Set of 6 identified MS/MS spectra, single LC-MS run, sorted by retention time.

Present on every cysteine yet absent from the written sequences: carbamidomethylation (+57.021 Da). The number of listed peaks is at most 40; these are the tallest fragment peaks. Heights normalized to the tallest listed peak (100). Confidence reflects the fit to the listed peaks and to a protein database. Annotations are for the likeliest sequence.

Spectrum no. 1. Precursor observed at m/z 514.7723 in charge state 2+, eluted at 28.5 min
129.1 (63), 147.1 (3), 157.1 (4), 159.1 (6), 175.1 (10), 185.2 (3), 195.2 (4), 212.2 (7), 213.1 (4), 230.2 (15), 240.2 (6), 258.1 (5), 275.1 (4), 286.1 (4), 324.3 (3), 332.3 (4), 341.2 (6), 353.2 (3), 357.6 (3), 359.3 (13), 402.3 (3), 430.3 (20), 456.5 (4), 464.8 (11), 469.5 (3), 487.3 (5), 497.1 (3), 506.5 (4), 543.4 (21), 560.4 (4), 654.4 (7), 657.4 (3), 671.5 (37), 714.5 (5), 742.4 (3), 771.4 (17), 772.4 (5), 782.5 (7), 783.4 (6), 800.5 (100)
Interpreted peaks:
147.1,y1+ +K
275.1,y2+ +Q
332.3,y3+ +G
560.4,y5+ +LD
657.4,y6+ +P
714.5,y7+ +G
771.4,y8+ +G
159.1,b2+ +AS
129.1,y1-H2O+
430.3,y4-NH3+
543.4,y5-NH3+
240.2,b3-H2O+
230.2,a3+
772.4,y8+ isotope
Candidates:
1. ASVGGPLDGQK - 99%
Mods: none; Order taken from the database: A1-S2, L7-D8

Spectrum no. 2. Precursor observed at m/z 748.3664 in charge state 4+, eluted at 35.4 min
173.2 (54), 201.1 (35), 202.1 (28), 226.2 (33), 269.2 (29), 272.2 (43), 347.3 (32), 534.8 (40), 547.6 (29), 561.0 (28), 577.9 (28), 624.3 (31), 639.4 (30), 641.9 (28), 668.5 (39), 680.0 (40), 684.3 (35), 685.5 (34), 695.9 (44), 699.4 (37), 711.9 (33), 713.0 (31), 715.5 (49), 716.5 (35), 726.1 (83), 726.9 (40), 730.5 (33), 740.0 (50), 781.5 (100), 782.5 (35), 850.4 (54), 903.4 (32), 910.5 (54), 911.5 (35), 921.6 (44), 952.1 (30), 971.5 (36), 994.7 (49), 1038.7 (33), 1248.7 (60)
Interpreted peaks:
347.3,y3+ +AEK
547.6,y5+ +TV
850.4,y8+ +TTT
921.6,y9+ +A
1248.7,y12+ +PMV
952.1,y18++
Candidates:
1. GGSLESDGCPKEPAKTQPMVATTTTVAEK - 90%
Mods: only the fixed ones; Order taken from the database: G1-K11, E12-Q17, P18-V20, T25-V26, A27-K29

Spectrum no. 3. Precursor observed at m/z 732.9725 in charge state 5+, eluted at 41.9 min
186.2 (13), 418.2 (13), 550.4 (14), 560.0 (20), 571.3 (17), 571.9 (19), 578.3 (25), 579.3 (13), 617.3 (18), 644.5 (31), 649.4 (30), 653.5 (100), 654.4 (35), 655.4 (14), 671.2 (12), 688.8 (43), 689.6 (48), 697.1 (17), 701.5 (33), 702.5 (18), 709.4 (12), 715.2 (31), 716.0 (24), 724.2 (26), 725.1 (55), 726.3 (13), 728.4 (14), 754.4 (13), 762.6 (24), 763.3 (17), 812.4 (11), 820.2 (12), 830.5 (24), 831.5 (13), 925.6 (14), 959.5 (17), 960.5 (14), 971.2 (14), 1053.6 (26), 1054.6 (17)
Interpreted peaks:
418.2,y3+ +GWR
644.5,y5+ +PE
701.5,y6+ +G
830.5,y7+ +E
959.5,y8+ +E
812.4,y7-H2O+ or b17++
702.5,y6+ isotope
831.5,y7+ isotope
Candidates:
1. VGKTSVGSRPQAEVAGVKGPGPISQEGQEEGPEGWR - 90%
Mods: none; Order taken from the database: V1-Q28, P32-E33, G34-R36

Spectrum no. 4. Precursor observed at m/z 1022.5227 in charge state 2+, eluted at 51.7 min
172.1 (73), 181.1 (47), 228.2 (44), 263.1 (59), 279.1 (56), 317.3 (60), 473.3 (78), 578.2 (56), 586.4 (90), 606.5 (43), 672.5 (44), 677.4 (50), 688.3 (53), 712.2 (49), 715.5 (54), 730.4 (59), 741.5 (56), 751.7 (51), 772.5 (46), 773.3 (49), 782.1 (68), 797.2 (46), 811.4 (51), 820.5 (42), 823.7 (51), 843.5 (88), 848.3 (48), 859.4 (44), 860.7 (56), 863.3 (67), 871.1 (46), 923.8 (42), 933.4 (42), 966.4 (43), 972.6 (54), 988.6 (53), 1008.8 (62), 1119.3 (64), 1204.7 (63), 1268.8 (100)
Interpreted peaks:
317.3,y3+ +AVK
473.3,y5+ +GV
586.4,y6+ +L
715.5,y7+ +E
772.5,y8+ +G
843.5,y9+ +A
972.6,y10+ +E
172.1,b2+ +GN
712.2,b8+
228.2,y2-H2O+
Candidates:
1. GNLPTGTAGGVM(ox)EAGELGVAVK - 90%
Mods: oxidation on M12; Order taken from the database: G1-N2, L3-A8, G9-M12, G18-V19, A20-K22

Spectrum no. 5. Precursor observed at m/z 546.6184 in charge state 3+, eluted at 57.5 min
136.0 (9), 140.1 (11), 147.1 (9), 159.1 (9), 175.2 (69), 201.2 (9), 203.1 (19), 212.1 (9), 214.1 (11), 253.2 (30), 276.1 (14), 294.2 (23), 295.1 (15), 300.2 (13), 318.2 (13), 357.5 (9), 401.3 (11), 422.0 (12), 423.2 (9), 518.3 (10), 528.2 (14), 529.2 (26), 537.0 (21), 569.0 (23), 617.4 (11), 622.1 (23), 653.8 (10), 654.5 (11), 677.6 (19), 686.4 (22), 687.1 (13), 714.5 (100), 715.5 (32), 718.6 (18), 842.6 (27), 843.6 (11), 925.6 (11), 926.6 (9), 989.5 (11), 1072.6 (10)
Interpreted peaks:
175.2,y1+ +R
401.3,y3+ +LL
201.2,y3++
617.4,y5+ +SE
714.5,y6+ +P
842.6,y7+ +K
422.0,y7++
989.5,y8+ +M(ox)
569.0,y9++ +F
653.8,y11++ +GI
718.6,y12++ +E
203.1,b2+ +AM
715.5,y6+ isotope
843.6,y7+ isotope
Candidates:
1. AMEGIFM(ox)KPSELLR - 99%
Mods: oxidation on M7; Order taken from the database: A1-M2, G4-I5, S10-E11

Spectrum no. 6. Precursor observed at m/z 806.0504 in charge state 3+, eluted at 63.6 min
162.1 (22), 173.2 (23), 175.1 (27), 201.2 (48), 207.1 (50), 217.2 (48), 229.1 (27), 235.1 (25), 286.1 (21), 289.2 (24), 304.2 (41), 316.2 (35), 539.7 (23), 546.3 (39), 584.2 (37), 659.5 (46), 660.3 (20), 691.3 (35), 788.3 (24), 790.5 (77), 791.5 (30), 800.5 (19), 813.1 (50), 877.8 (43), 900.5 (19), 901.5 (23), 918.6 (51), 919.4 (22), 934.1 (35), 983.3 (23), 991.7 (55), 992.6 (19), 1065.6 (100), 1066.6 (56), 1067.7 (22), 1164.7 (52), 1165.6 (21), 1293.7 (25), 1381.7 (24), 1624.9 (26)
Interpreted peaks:
175.1,y1+ +R
289.2,y2+ +N
546.3,y4+ +QE
659.5,y5+ +L
790.5,y6+ +M
918.6,y7+ +K
1065.6,y8+ +F
1164.7,y9+ +V
1293.7,y10+ +E
691.3,y11++ +S
1624.9,y13+ +ED
813.1,y13++
877.8,y14++ +E
934.1,y15++ +L
991.7,y16++ +D
235.1,b2+ +FS
900.5,y7-H2O+
901.5,y7-NH3+
217.2,b2-H2O+
304.2,b3-H2O+
207.1,a2+
800.5,precursor-H2O+++
660.3,y5+ isotope
791.5,y6+ isotope
919.4,y7+ isotope
1066.6,y8+ isotope
1165.6,y9+ isotope
Candidates:
1. FSSLDLEEDSEVFKMLQENR - 99%
Mods: none; Order taken from the database: F1-S2, S3-L4, E8-D9, Q17-E18

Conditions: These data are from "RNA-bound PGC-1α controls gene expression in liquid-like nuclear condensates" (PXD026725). Species of origin: Mus musculus. Protein cleavage by trypsin. Fragment masses are of low resolution, good to about 0.5 m/z.